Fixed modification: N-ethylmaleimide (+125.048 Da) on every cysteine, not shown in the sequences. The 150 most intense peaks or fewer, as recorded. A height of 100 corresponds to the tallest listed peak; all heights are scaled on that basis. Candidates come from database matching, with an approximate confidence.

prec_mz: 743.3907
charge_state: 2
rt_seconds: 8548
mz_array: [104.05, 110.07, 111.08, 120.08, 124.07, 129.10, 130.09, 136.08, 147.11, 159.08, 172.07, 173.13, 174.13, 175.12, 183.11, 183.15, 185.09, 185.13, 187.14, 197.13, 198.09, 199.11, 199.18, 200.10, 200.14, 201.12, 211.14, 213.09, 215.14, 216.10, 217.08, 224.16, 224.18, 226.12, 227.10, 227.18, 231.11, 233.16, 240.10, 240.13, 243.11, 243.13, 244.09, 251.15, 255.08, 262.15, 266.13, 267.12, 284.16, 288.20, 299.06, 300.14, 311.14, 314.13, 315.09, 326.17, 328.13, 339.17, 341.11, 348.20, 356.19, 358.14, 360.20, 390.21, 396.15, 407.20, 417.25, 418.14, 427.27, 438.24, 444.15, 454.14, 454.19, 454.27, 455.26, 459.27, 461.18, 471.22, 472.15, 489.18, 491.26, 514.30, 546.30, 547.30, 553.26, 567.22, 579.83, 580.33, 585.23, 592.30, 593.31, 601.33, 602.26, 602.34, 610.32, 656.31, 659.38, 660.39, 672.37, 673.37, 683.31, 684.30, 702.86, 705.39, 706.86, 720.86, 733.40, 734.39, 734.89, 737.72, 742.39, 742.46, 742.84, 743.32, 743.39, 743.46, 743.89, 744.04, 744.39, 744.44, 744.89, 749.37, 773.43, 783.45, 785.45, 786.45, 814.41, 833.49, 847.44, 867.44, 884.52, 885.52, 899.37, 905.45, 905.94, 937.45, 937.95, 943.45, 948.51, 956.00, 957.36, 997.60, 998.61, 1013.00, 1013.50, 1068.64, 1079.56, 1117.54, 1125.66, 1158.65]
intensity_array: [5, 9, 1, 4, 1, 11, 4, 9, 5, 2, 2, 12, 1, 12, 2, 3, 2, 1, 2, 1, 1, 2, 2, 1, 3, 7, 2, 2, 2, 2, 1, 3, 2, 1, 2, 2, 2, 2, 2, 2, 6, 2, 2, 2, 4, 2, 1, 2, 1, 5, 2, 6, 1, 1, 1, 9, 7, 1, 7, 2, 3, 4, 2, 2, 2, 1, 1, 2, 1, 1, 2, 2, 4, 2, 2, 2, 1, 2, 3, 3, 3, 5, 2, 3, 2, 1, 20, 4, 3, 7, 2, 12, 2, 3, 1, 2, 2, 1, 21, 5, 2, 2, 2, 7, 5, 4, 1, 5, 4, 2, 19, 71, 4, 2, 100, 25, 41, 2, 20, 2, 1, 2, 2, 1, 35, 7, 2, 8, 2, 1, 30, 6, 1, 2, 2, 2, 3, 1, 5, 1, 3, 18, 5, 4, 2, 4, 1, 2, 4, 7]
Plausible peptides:
* MDNGALVLASPEIR: 99%
Mods: none | Molecular formula: C63H108N18O21S | Theoretical neutral mass: 1484.7657 Da | Precursor mass error: +0.8 ppm | Share of listed intensity explained: 46% | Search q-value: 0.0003 | Order not shown by the fragments: M1-N3
Annotation:
- imm. M, 104.05
- y1, 175.12
- NGA internal, 243.11
- y2, 288.20
- SPE internal, 314.13
- NGAL internal, 356.19
- DNGA internal, 358.14
- y3, 417.25
- b4, 418.14
- a5, 461.18
- b5-NH3, 472.15
- b5, 489.18
- y4, 514.30
- b6-NH3, 585.23
- y5, 601.33
- b6, 602.26
- y5 M+1, 602.34
- y6, 672.37
- y6 M+1, 673.37
- b7-H2O, 683.31
- b7-NH3, 684.30
- precursor-H2O++, 734.39
- precursor-H2O++ M+1, 734.89
- precursor++, 743.39
- precursor++ M+1, 743.89
- precursor++ M+2, 744.39
- precursor++ M+3, 744.89
- y7, 785.45
- y7 M+1, 786.45
- b8, 814.41
- b9-H2O, 867.44
- y8, 884.52
- y8 M+1, 885.52
- y9, 997.60
- y9 M+1, 998.61
- y10, 1068.64
- y11, 1125.66

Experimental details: The sample under study is from Drosophila melanogaster. Sample details: strain: S2R+; material: cells; genotype: control knockdown (lacZ dsRNA). The protease here was trypsin. Recorded with HCD fragmentation (instrument: Q Exactive Plus).